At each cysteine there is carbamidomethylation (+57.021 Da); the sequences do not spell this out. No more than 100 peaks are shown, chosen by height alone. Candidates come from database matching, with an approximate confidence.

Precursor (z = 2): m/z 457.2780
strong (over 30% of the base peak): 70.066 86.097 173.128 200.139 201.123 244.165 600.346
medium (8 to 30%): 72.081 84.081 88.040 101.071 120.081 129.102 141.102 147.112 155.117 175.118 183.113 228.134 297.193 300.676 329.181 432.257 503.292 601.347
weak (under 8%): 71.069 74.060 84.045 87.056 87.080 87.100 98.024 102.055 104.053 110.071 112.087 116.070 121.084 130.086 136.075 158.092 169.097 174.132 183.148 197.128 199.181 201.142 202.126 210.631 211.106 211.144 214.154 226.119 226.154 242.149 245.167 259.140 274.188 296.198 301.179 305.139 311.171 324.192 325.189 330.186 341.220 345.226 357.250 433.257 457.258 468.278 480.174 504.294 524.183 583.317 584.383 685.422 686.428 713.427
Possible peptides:
- SLLPAGVTR [0.98]
Molecular formula: C40H72N12O12
Precursor error: +2.4 ppm
Neutral mass: 912.541 Da
Ion assignments: 70.066 imm P, 71.069 imm P+i, 72.081 imm V, 74.060 imm T, 86.097 imm L/I, 87.100 imm L/I+i, 112.087 imm R-NH3, 141.102 PA-CO internal, 158.092 y1-NH3, 169.097 PA internal, 173.128 a2, 174.132 a2+i, 175.118 y1, 183.113 b2-H2O, 183.148 LP-CO internal, 201.123 b2, 202.126 b2+i, 211.144 LP internal, 226.119 PAG internal, 228.134 AGV internal, 259.140 y2-NH3, 296.198 b3-H2O, 300.676 y6²⁺, 301.179 y6²⁺+i, 325.189 PAGV internal, 329.181 AGVT internal, 330.186 AGVT internal+i, 432.257 y4, 433.257 y4+i, 503.292 y5, 504.294 y5+i, 583.317 y6-NH3, 600.346 y6, 601.347 y6+i, 713.427 y7

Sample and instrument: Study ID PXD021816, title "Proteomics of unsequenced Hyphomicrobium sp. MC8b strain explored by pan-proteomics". The material is from Hyphomicrobium sp. MC8b. The sample: strain: MC8b; material: cells; medium: mineral minimal medium; time: exponential phase; genome: PRJEB40967. Proteins were digested with trypsin. The instrument was Q Exactive HF.